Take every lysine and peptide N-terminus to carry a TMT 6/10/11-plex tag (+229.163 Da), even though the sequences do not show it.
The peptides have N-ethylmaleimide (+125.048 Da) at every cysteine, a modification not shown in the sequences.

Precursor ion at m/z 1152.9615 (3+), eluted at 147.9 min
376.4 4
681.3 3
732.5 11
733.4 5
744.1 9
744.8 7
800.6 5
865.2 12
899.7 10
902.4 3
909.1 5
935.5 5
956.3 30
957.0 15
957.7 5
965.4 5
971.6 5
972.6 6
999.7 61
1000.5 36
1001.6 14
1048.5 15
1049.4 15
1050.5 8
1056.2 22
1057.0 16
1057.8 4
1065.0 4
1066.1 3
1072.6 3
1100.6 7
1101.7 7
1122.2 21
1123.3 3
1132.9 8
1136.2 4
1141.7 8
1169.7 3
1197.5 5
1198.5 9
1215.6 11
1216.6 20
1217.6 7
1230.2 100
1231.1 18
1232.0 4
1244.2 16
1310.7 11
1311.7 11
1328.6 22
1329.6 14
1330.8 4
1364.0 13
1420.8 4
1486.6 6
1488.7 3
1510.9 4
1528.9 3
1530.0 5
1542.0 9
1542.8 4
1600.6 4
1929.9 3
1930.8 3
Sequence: FMCAQLPNQVLESISIIDTPGILS[Formyl]GAK (0.35)
Measured neutral mass: 3455.863 Da
Fragment assignments:
999.7 → y8
1000.5 → y8 13C
956.3 → b14-18^2
1056.2 → b16-18^2
1328.6 → y11
1048.5 → b6
1329.6 → y11 13C
865.2 → y15^2
1215.6 → y10
732.5 → y5
1311.7 → y11-17
1310.7 → y11-18
899.7 → b13-18^2
744.1 → b10^2
1198.5 → y10-17
1100.6 → y9
1486.6 → b10
1197.5 → y10-18
733.4 → y5 13C
935.5 → b5
1065.0 → b16^2
1510.9 → y13-18
376.4 → y1
1528.9 → y13
902.4 → y7

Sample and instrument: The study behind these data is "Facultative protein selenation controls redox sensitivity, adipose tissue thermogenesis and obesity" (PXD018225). The specimen is from Mus musculus. Proteolytic enzyme: trypsin. Spectra were acquired by CID fragmentation; the instrument was LTQ Orbitrap Velos. The fragment scans are low resolution (about ±0.5 m/z).